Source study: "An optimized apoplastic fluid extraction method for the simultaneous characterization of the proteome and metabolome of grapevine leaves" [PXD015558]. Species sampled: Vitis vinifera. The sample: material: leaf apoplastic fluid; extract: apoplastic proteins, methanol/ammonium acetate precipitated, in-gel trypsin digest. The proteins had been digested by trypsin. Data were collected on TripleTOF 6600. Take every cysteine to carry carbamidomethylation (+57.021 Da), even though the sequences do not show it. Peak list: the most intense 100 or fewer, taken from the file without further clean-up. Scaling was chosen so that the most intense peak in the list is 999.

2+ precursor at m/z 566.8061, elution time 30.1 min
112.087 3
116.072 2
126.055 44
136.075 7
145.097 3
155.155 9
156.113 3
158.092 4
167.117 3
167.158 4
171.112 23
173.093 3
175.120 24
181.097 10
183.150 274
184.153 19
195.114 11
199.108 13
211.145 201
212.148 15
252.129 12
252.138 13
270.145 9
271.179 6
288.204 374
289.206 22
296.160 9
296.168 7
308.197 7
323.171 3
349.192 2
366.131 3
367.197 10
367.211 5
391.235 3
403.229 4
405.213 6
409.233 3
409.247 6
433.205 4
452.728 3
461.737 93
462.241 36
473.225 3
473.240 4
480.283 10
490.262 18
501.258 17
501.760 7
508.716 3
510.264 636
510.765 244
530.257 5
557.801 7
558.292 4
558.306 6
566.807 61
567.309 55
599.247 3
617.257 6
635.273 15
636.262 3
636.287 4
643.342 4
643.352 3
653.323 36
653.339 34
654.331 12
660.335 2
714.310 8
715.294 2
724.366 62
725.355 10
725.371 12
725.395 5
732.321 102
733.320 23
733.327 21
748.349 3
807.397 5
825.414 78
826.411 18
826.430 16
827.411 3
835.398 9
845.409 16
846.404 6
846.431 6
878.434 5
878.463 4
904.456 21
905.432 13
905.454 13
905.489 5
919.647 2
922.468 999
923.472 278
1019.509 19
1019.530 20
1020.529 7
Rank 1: LPPTAYSDLR
Confidence in the match: 0.99
Formula: C51H81N13O16 | Error: +4.6 ppm | Intensity explained: 90% | Measured neutral mass: 1131.598 Da
Assignments:
112.09	immonium R-NH3
136.08	immonium Y
145.10	internal TA-CO
158.09	y1-NH3
167.12	internal PP-CO
171.11	internal PT-CO
173.09	internal TA
175.12	y1
181.10	internal PT-H2O
183.15	a2
184.15	a2 13C
195.11	internal PP
199.11	internal PT
211.15	b2
212.15	b2 13C
252.14	internal PTA-H2O
270.15	internal PTA
271.18	y2-NH3
288.20	y2
289.21	y2 13C
296.16	internal PPT
308.20	b3
366.13	internal YSD
367.20	internal PPTA
391.24	b4-H2O
403.23	y3
409.25	b4
433.21	internal PTAY
452.73	y8-H2O²⁺
461.74	y8²⁺
462.24	y8²⁺ 13C
473.24	y4-NH3
480.28	b5
490.26	y4
501.26	y9-H2O²⁺
501.76	y9-H2O²⁺ 13C
510.26	y9²⁺
510.77	y9²⁺ 13C
530.26	internal PPTAY
557.80	precursor-H2O²⁺
558.29	precursor-NH3²⁺
558.31	precursor-H2O²⁺ 13C
566.81	precursor²⁺
567.31	precursor²⁺ 13C
635.27	internal PTAYSD
636.29	internal PTAYSD 13C
643.35	b6
653.32	y5
654.33	y5 13C
724.37	y6
725.37	y6 13C
807.40	y7-H2O
825.41	y7
826.41	y7 13C
826.43	y7 13C
827.41	y7 13C2
845.41	b8
846.40	b8 13C
904.46	y8-H2O
905.45	y8-H2O 13C
922.47	y8
923.47	y8 13C